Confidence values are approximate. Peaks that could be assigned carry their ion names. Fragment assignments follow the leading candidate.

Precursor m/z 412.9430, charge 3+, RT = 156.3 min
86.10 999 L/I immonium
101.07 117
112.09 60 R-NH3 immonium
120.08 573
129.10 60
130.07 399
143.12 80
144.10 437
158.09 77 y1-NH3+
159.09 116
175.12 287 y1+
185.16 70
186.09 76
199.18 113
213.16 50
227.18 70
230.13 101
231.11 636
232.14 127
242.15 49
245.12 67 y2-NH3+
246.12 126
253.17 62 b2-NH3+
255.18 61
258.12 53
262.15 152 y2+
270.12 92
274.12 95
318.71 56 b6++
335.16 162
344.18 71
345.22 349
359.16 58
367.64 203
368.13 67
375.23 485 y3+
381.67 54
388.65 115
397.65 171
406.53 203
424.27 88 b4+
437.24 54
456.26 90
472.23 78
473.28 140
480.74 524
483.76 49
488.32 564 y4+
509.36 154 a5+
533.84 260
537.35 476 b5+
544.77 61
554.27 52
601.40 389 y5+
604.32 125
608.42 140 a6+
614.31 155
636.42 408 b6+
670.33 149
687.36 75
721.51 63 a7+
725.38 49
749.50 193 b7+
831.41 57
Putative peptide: LRPGIVLLLSR 50% or LRPGIVLLISR 50%
These differ only by I and L, which have the same mass.
Measured neutral mass: 1235.807 Da

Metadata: Sample conditions: organism: Synechococcus; treatment: cyanophage infection. Enzyme: trypsin. Instrument: Q Exactive, HCD.